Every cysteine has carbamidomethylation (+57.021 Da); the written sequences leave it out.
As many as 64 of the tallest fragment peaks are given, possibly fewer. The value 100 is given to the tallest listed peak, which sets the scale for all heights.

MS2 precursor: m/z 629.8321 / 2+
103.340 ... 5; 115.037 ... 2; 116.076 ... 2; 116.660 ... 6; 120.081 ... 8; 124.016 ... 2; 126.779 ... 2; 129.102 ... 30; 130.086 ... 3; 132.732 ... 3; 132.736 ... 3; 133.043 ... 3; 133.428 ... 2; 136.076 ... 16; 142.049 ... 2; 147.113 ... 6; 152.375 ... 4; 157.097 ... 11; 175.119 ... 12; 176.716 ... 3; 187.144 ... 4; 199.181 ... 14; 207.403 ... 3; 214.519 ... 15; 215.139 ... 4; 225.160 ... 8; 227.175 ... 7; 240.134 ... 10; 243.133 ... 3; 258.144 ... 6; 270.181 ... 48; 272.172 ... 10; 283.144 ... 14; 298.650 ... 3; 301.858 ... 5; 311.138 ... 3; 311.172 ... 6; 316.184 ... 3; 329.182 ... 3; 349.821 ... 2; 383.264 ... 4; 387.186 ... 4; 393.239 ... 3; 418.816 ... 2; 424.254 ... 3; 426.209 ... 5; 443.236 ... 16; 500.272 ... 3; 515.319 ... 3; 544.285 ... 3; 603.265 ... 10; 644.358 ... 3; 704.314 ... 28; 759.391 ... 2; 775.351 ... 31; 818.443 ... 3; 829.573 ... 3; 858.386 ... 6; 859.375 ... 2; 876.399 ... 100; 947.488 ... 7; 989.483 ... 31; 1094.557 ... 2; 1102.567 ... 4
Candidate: GVLLTATCPGNR (confidence 0.50); else GVLITATCPGNR (confidence 0.50)
Annotation (best match): a2 129.10, imm. C(cam) 133.04, b2 157.10, y1 175.12, LT-28 internal 187.14, LL-28 internal 199.18, LT internal 215.14, LL internal 227.18, b3 270.18, b4 383.26, y4-17 426.21, y4 443.24, y5 603.27, y6 704.31, y7 775.35, y8-18 858.39, y8-17 859.38, y8 876.40, y9 989.48, y10 1102.57

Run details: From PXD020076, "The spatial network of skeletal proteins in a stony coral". The biological source of the sample is Stylophora pistillata. Proteins were proteolysed with trypsin. Tandem mass spectra were obtained on Q Exactive HF.